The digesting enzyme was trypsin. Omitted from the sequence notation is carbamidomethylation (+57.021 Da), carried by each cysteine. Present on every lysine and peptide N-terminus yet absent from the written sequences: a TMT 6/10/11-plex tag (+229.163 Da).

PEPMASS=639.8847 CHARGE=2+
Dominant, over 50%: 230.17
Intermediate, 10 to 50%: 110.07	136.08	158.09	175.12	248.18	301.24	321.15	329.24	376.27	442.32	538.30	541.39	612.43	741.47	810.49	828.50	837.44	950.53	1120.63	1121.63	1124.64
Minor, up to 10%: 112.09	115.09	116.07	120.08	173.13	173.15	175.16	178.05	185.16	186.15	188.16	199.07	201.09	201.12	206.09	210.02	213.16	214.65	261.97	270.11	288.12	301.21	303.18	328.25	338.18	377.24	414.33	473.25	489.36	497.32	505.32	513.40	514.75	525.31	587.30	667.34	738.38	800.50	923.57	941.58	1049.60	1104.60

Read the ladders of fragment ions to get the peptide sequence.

Precursor (2+) at m/z 639.8847: neutral mass 1277.755 Da.

Stepping through the y ions from the C-terminus, beginning from water plus a proton (19.018):
y1 175.12: +156.10 = R
y2 338.18: +163.06 = Y
y4 538.30: +200.12 = a gap that could be L/I + S, or T + V
y5 667.34: +129.04 = E
y6 738.38: +71.04 = A
y7 837.44: +99.06 = V
y8 950.53: +113.09 = L/I
From the final y ion to the whole peptide (MH+): 328.23 = V with the terminal +229.16

Starting from a proton (1.007), the b series reads from the N-terminus:
b1 329.24: +328.23 = V with the terminal +229.16
b2 442.32: +113.08 = L/I
b3 541.39: +99.07 = V
b4 612.43: +71.04 = A
b5 741.47: +129.04 = E
b6 828.50: +87.03 = S
b7 941.58: +113.08 = L/I
Taking water and the last b ion from MH+ leaves 319.17 = a gap that could be R + Y

Record: peptide VLVAESLYR, matched; mass 1277.755 Da, calculated. Note that the steps do not separate L from I.

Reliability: 0.99
Ions assigned: 175.12 y1, 338.18 y2, 538.30 y4, 667.34 y5, 738.38 y6, 837.44 y7, 950.53 y8, 329.24 b1, 442.32 b2, 541.39 b3, 612.43 b4, 741.47 b5, 828.50 b6, 941.58 b7, 158.09 y1-NH3, 321.15 y2-NH3, 810.49 b6-H2O, 923.57 b7-H2O, 301.24 a1, 414.33 a2, 513.40 a3, 800.50 a6, 173.13 internal SL-CO, 185.16 internal LV-CO, 201.09 internal AE, 201.12 internal SL, 213.16 internal LV, 270.11 internal AES-H2O, 288.12 internal AES, 112.09 imm(R-NH3), 136.08 imm(Y), 230.17 intact tag